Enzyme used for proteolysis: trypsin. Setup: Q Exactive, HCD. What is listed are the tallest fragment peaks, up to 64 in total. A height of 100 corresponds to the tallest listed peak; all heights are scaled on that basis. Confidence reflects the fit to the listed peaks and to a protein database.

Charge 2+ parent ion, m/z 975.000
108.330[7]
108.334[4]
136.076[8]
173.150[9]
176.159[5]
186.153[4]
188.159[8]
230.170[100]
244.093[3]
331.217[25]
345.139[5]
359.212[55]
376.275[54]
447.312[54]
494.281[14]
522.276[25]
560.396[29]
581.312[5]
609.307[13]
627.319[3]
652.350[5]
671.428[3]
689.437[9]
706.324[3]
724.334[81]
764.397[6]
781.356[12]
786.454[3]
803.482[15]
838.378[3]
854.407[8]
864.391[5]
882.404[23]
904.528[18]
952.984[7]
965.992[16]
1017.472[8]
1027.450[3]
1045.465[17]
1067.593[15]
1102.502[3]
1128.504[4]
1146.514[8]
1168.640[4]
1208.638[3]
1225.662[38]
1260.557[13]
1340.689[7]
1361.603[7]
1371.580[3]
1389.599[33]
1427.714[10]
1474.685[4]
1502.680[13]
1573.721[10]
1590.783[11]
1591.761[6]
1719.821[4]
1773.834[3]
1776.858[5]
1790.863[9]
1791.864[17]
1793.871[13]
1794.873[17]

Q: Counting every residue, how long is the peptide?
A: The peptide has 13 residues.

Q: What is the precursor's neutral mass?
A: The m/z less the proton mass (1.00728), all multiplied by 2, is 1947.985 Da.

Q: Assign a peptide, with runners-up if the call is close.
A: [TMT6plex]-EYSDGTYTNEIAK[TMT6plex] 0.99

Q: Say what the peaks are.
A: 136.076 (imm(Y)); 230.170 (whole tag); 244.093 (int. NE); 331.217 (a1); 345.139 (int. TNE); 359.212 (b1); 376.275 (y1); 447.312 (y2); 494.281 (a2); 522.276 (b2); 560.396 (y3); 581.312 (a3); 609.307 (b3); 671.428 (y4-H2O); 689.437 (y4); 706.324 (b4-H2O); 724.334 (b4); 781.356 (b5); 786.454 (y5-NH3); 803.482 (y5); 854.407 (a6); 864.391 (b6-H2O); 882.404 (b6); 904.528 (y6); 965.992 (parent-H2O++); 1017.472 (a7); 1027.450 (b7-H2O); 1045.465 (b7); 1067.593 (y7); 1128.504 (b8-H2O); 1146.514 (b8); 1168.640 (y8); 1208.638 (y9-NH3); 1225.662 (y9); 1260.557 (b9); 1340.689 (y10); 1361.603 (a10); 1371.580 (b10-H2O); 1389.599 (b10); 1427.714 (y11); 1474.685 (a11); 1502.680 (b11); 1573.721 (b12); 1590.783 (y12)

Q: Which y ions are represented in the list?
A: y1, y2, y3, y4, y5, y6, y7, y8, y9, y10, y11 and y12.

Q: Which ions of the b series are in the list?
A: b1, b2, b3, b4, b5, b6, b7, b8, b9, b10, b11 and b12.

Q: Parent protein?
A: Hephaestin (Heph, Q920H8), residues 80 to 92.